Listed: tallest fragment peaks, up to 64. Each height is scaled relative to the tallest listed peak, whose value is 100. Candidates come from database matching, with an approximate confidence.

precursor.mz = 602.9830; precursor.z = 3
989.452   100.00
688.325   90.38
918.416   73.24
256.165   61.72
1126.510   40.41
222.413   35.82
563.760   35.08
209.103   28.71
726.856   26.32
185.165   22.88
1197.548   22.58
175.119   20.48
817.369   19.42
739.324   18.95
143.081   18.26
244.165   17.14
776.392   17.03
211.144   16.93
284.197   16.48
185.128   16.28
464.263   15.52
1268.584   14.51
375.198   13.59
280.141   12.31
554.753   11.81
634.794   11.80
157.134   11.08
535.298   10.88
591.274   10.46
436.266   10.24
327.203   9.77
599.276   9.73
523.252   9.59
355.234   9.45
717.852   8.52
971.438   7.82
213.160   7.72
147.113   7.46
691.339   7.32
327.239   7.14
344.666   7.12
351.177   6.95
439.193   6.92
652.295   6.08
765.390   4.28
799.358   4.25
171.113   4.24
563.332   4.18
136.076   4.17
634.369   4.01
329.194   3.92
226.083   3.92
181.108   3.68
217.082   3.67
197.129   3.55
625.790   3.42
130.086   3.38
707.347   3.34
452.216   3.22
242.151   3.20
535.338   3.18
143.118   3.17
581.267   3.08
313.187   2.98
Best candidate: AALVALAAHATEPSEAER, probability 0.99
Molecular formula: C77H127N23O27; Intensity explained: 80%; Bonds covered: 14 of 17; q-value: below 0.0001; From protein: NADPH--cytochrome P450 reductase (KK1_008496, A0A151TQI8); Location: 400-417; Neutral mass: 1805.927 Da; Residues the ladder does not order: S14-E15, A16-E17
Explained peaks: 989.452 (y9), 688.325 (y6), 918.416 (y8), 256.165 (b3), 1126.510 (y10), 563.760 (y10²⁺), 209.103 (int. AH), 726.856 (y14²⁺), 185.165 (int. LV-CO), 1197.548 (y11), 175.119 (y1), 817.369 (y7), 143.081 (b2), 776.392 (y15²⁺), 284.197 (int. ALV), 185.128 (int. AL), 1268.584 (y12), 375.198 (y3), 280.141 (int. AAH), 554.753 (y10-H2O²⁺), 634.794 (y12²⁺), 157.134 (int. AL-CO), 591.274 (y5), 327.203 (int. ALAA), 599.276 (y11²⁺), 355.234 (b4), 717.852 (y14-H2O²⁺), 971.438 (y9-H2O), 213.160 (int. LV), 691.339 (y13²⁺), 327.239 (a4), 344.666 (y6²⁺), 351.177 (int. AAHA), 439.193 (int. HATE), 799.358 (y7-H2O), 171.113 (int. VA), 181.108 (int. AH-CO), 217.082 (int. SE), 625.790 (y12-H2O²⁺), 143.118 (int. VA-CO)

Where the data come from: Species sampled: Cajanus cajan. Leaf protein extraction, FASP digestion with trypsin, C18 stage-tip cleanup, LC-MS/MS on Q Exactive HF. Sample conditions: material: leaf. Proteins were subjected to digestion with trypsin. Instrument for these spectra: Q Exactive HF.